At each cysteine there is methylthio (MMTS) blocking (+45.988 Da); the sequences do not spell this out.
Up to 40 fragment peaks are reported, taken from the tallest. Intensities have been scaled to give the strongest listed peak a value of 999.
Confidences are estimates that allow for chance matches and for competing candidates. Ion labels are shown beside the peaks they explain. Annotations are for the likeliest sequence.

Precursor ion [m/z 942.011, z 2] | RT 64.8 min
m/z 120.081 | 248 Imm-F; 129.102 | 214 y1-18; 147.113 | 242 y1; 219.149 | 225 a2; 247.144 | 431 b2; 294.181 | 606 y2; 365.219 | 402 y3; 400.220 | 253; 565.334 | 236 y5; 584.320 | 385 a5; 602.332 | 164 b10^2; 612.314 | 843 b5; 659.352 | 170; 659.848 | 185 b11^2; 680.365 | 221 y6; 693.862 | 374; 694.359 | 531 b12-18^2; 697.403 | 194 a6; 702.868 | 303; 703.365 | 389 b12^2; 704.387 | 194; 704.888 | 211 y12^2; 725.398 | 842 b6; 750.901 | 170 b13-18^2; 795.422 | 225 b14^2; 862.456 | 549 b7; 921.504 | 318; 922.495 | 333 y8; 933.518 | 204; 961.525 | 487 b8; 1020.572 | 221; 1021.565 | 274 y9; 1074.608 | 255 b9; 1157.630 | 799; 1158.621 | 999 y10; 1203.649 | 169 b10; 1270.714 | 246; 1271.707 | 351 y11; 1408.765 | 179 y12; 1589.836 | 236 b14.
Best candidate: VFVEHIHVLEN[Deamidated]SLAFK
Match probability: 90%
Modifications: deamidation on N11; Calculated mass: 1881.9989 Da; Explained intensity: 78%; Bond coverage: 13 of 15; Source protein: Major urinary protein 4 (Mup4, P11590); Protein's organism: Mus musculus; Measured neutral mass: 1882.007 Da; Residues the ladder does not order: V1-F2, V3-E4

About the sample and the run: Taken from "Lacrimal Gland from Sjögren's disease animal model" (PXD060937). Sample organism: Mus musculus. The sample: material: lacrimal gland; strain: NOR/LtJ (NOD-derived); health: Sjögren's disease model (dry eye); time: 38 weeks of age; extract: urea lysate, S-Trap tryptic digest. Protease: trypsin. Which instrument and fragmentation? Orbitrap Fusion ETD and HCD.